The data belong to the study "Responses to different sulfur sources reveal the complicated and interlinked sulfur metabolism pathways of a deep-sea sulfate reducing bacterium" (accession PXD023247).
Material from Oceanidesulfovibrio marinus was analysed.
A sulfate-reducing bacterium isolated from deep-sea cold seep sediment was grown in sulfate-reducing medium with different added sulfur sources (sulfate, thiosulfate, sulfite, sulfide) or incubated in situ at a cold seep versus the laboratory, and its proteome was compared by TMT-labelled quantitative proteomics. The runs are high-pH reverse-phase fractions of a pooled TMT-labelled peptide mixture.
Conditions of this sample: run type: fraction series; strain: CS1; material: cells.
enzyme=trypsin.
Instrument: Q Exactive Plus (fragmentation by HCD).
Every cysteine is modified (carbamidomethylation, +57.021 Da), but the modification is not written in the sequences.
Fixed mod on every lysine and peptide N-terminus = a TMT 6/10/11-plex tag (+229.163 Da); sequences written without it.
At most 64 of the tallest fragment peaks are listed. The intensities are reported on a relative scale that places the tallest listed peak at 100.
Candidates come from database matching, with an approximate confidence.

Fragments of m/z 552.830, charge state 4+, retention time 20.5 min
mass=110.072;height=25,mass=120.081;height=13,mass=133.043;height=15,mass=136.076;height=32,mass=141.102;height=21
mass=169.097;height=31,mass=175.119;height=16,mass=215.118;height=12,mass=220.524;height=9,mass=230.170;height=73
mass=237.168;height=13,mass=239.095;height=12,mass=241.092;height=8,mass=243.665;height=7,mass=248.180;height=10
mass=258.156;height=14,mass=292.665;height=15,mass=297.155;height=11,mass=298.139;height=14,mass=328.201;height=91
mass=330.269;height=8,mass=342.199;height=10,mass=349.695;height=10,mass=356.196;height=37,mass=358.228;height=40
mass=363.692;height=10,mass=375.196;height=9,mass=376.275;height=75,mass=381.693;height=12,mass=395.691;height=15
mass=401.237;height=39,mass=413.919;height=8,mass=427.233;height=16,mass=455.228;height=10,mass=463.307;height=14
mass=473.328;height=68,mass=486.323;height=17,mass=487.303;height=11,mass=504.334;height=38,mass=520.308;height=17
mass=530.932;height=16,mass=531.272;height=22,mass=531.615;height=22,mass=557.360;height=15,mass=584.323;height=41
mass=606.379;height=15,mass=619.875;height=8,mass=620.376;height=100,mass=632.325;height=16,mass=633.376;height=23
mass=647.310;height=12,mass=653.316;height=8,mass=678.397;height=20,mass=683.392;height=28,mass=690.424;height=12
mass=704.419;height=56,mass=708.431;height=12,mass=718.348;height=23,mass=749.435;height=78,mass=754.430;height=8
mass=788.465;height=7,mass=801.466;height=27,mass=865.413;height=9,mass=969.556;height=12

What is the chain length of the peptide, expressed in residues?
The peptide is 14 residues long.

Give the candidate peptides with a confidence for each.
QPEVAQKPAPAEQK
Estimated confidence: very high
Competing matches: none

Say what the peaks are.
y1+ at 376.275, y2+ at 504.334, y3+ at 633.376, y4+ at 704.419, y5+ at 801.466, y5++ at 401.237, y7+ at 969.556, b1+ at 358.228, b3+ at 584.323, b4+ at 683.392, b5+ at 754.430, b7++ at 620.376, b11++ at 788.465, y2-H2O+ at 486.323, y2-NH3+ at 487.303, internal PAE at 298.139, internal AQK at 557.360, cleaved tag at 230.170
Apparently also in the isolation window: EFM[Oxidation]HFASEQQR (3+, m/z 552.27): y1+ at 175.119, y5+ at 647.310, b3+ at 653.316, y6+ at 718.348, y7+ at 865.413